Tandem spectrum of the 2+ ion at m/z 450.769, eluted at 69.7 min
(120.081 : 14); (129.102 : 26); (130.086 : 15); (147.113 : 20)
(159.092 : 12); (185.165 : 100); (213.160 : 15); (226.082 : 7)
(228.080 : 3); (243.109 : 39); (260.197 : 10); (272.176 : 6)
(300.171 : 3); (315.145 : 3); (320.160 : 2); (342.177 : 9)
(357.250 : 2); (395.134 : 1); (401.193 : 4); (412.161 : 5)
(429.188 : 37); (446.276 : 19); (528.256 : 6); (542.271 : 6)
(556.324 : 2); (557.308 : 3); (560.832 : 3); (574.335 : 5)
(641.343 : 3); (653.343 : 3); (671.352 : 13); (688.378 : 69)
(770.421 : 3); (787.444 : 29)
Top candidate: LVNQWIK [0.99]
Modified residues: none
Explained intensity: 91%
Backbone bonds with an ion: 6 of 6
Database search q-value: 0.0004
Source protein: DNA mismatch repair protein Msh2 (MSH2, P43246)
Position in protein: 341-347
Protein's organism: Homo sapiens
Observed mass: 899.523 Da
Order not shown by the fragments: none
Ion assignments:
mz,ion
129.10,y1-H2O
130.09,y1-NH3
147.11,y1
159.09,W immonium
185.17,a2
213.16,b2
243.11,int. NQ
260.20,y2
272.18,int. WI-CO
300.17,int. WI
315.15,int. QW
342.18,int. VNQ
429.19,int. NQW
446.28,y3
528.26,int. VNQW
542.27,int. NQWI
556.32,y4-H2O
557.31,y4-NH3
574.34,y4
641.34,b5
671.35,y5-NH3
688.38,y5
770.42,y6-NH3
787.44,y6

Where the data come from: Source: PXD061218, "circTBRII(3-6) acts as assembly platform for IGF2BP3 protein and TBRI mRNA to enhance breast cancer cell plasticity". The sample material stems from Homo sapiens. Sample conditions: strain: MDA-MB-231; material: cell lysate; extract: RNA pull-down with biotinylated antisense probe, on-bead tryptic digest. The protein sample was treated with trypsin for digestion. The spectra come from Orbitrap Exploris 480, and fragmentation was by HCD.